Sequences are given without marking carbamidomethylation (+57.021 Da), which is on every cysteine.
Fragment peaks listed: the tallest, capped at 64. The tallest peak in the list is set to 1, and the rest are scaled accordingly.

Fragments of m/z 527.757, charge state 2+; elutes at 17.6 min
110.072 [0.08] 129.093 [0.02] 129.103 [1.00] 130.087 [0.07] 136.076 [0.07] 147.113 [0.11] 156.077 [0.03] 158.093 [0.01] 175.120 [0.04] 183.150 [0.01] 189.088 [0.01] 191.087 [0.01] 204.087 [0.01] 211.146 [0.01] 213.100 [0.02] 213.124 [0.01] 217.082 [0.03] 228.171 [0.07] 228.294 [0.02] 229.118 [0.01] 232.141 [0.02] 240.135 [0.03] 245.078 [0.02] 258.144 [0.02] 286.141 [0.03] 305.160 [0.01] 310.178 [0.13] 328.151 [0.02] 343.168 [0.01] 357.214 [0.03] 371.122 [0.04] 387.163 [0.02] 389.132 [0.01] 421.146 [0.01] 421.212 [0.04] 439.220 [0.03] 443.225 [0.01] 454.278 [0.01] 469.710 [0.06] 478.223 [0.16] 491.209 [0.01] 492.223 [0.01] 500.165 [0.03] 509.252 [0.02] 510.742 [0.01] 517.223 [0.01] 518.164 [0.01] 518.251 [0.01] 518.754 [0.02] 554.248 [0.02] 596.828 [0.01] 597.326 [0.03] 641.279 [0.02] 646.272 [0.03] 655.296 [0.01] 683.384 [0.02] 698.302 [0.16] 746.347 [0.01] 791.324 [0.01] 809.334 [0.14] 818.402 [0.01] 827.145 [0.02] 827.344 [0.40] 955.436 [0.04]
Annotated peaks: 147.113 -> y1+; 310.178 -> y2+; 439.220 -> y3+; 554.248 -> y4+; 641.279 -> y5+; 698.302 -> y6+; 827.344 -> y7+; 955.436 -> y8+; 478.223 -> y8++; 228.171 -> b2+; 357.214 -> b3+; 129.103 -> y1-H2O+; 130.087 -> y1-NH3+; 421.212 -> y3-H2O+; 809.334 -> y7-H2O+; 469.710 -> y8-NH3++; 211.146 -> b2-NH3+; 518.754 -> precursor-H2O++; 217.082 -> internal DE-CO; 240.135 -> internal KE-H2O; 245.078 -> internal DE; 258.144 -> internal KE; 389.132 -> internal EGSD; 136.076 -> imm. Y
Interpretation: VKEGSDEYK [confident]
Elemental formula: C45H71N11O18
Calculated monoisotopic mass: 1053.4979 Da
Cleavages seen: 8 of 8
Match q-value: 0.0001
Residues the ladder does not order: none

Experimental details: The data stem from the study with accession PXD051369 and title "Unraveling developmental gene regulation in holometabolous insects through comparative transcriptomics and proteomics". Derived from Bombyx mori. Proteins were proteolysed with trypsin. The instrument was Orbitrap Exploris 480, and the fragmentation method was HCD.